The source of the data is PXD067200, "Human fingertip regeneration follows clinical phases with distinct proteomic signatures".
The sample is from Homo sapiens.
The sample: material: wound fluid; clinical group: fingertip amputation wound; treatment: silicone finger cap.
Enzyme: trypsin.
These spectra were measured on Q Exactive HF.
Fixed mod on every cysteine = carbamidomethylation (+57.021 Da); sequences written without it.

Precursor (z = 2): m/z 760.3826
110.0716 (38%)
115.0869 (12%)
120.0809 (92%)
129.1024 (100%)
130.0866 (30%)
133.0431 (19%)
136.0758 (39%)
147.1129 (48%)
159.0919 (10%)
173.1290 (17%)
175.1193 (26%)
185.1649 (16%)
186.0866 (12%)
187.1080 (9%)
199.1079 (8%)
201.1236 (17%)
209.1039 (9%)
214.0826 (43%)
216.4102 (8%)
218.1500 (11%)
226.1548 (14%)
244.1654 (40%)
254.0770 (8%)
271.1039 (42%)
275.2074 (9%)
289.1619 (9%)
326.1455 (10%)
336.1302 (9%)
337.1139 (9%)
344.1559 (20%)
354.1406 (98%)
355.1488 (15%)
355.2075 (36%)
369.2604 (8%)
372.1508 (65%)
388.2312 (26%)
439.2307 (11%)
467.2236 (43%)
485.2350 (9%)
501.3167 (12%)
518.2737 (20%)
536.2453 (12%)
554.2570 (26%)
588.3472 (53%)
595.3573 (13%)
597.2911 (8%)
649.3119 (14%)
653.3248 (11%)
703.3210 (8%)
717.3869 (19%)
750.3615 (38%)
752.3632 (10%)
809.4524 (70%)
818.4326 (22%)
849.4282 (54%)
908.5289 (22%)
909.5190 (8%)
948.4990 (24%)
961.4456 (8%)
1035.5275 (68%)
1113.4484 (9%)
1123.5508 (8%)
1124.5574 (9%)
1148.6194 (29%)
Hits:
  [Formyl]-GQGTLSVVTMYHAK, probability 0.90
Modifications: formylation on the N-terminus; Formula: C66H106N18O21S; Calculated monoisotopic mass: 1518.7501 Da; Bonds covered: 12 of 13; Order not fixed by the main ion series: G1-Q2
Ions assigned:
110.0716 (38%) imm. H
115.0869 (12%) ?
120.0809 (92%) ?
129.1024 (100%) y1-H2O
130.0866 (30%) y1-NH3
133.0431 (19%) ?
136.0758 (39%) imm. Y
147.1129 (48%) y1
159.0919 (10%) ?
173.1290 (17%) ?
175.1193 (26%) ?
185.1649 (16%) ?
186.0866 (12%) a2
187.1080 (9%) int SV
199.1079 (8%) ?
201.1236 (17%) y2-NH3
209.1039 (9%) int HA
214.0826 (43%) b2
216.4102 (8%) ?
218.1500 (11%) y2
226.1548 (14%) ?
244.1654 (40%) ?
254.0770 (8%) b3-NH3
271.1039 (42%) b3
275.2074 (9%) ?
289.1619 (9%) ?
326.1455 (10%) ?
336.1302 (9%) ?
337.1139 (9%) ?
344.1559 (20%) a4
354.1406 (98%) b4-H2O
355.1488 (15%) ?
355.2075 (36%) y3
369.2604 (8%) ?
372.1508 (65%) b4
388.2312 (26%) ?
439.2307 (11%) ?
467.2236 (43%) b5-H2O
485.2350 (9%) b5
501.3167 (12%) ?
518.2737 (20%) y4
536.2453 (12%) ?
554.2570 (26%) b6-H2O
588.3472 (53%) ?
595.3573 (13%) ?
597.2911 (8%) ?
649.3119 (14%) y5
653.3248 (11%) b7-H2O
703.3210 (8%) ?
717.3869 (19%) ?
750.3615 (38%) y6
752.3632 (10%) ?
809.4524 (70%) ?
818.4326 (22%) ?
849.4282 (54%) y7
908.5289 (22%) ?
909.5190 (8%) ?
948.4990 (24%) y8
961.4456 (8%) ?
1035.5275 (68%) y9
1113.4484 (9%) ?
1123.5508 (8%) ?
1124.5574 (9%) ?
1148.6194 (29%) y10